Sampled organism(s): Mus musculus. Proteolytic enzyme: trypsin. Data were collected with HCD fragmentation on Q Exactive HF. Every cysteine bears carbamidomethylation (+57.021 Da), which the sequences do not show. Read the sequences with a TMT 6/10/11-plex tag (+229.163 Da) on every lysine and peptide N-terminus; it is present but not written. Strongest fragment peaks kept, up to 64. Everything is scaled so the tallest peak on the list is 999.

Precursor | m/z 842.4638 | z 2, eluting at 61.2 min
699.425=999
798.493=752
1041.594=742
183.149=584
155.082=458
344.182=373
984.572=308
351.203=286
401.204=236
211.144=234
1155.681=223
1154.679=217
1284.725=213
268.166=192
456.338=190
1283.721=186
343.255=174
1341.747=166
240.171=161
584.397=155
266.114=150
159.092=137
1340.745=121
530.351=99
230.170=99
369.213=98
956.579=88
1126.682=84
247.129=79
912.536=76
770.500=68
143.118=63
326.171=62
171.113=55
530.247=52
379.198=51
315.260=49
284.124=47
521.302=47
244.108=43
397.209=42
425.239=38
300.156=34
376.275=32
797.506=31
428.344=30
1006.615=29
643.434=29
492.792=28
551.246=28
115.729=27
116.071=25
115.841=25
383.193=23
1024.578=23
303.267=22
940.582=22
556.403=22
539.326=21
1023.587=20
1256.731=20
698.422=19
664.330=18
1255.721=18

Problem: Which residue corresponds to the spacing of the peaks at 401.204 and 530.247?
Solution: Peak-to-peak difference 129.043; matches glutamate (E), residue mass 129.043.

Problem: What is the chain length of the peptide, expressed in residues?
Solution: It contains 13 residues.

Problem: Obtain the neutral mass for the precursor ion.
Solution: In daltons, 1682.913, from (m/z − 1.00728) × 2.

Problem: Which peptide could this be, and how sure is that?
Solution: LIQDVWGIEGPID
Estimated confidence: near certain, 99%

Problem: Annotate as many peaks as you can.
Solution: 143.12 (internal-GI-CO) | 155.08 (internal-GP) | 159.09 (Imm-W) | 171.11 (internal-GI) | 183.15 (internal-PI-CO) | 211.14 (internal-PI) | 230.17 (tag ion) | 244.11 (internal-WG) | 247.13 (y(2)) | 266.11 (internal-EGP-H2O) | 268.17 (internal-GPI) | 284.12 (internal-EGP) | 300.16 (internal-GIE) | 315.26 (a(1)) | 326.17 (y(3)-H2O) | 343.26 (b(1)) | 344.18 (y(3)) | 383.19 (y(4)-H2O) | 397.21 (internal-IEGP) | 401.20 (y(4)) | 428.34 (a(2)) | 456.34 (b(2)) | 530.25 (y(5)) | 556.40 (a(3)) | 584.40 (b(3)) | 699.43 (b(4)) | 770.50 (a(5)) | 798.49 (b(5)) | 956.58 (a(6)) | 984.57 (b(6)) | 1023.59 (b(7)-H2O) | 1041.59 (b(7)) | 1126.68 (a(8)) | 1154.68 (b(8)) | 1155.68 (b(8) 13C) | 1255.72 (a(9)) | 1256.73 (a(9) 13C) | 1283.72 (b(9)) | 1284.73 (b(9) 13C) | 1340.75 (b(10)) | 1341.75 (b(10) 13C)

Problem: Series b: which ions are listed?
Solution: b1, b2, b3, b4, b5, b6, b7, b8, b9 and b10.